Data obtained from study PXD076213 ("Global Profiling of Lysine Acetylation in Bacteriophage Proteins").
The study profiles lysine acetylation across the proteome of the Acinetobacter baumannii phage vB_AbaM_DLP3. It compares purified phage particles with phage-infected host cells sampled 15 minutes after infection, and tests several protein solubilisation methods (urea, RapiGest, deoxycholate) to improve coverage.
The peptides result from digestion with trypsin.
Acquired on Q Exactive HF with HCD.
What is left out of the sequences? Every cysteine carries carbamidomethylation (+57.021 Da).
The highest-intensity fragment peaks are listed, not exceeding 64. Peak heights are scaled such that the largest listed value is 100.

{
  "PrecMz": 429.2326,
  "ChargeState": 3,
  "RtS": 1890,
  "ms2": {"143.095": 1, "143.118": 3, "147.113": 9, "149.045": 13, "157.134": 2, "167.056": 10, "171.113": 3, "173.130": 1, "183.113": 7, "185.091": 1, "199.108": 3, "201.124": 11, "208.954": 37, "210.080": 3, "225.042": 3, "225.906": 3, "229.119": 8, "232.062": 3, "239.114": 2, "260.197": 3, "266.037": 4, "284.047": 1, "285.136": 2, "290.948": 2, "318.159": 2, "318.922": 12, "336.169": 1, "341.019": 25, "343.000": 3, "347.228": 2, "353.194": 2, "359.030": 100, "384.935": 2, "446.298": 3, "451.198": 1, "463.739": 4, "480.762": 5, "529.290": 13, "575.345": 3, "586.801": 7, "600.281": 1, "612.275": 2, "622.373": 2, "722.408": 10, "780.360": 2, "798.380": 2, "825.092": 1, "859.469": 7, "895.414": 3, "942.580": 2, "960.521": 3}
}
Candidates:
- IDPTHFEVSLK: firm, 99%
Elemental formula: C59H92N14O18; Monoisotopic mass: 1284.6714 Da; Intensity explained: 26%; Precursor neutral mass: 1284.676 Da; Stretches of unproven order: none
Ions assigned: 147.113 -> y1; 260.197 -> y2; 347.228 -> y3; 446.298 -> y4; 575.345 -> y5; 722.408 -> y6; 859.469 -> y7; 960.521 -> y8; 480.762 -> y8^2+; 529.290 -> y9^2+; 586.801 -> y10^2+; 229.119 -> b2; 353.194 -> y6-17^2+; 201.124 -> a2; 318.159 -> int(PTH-18); 336.169 -> int(PTH); 612.275 -> int(PTHFE)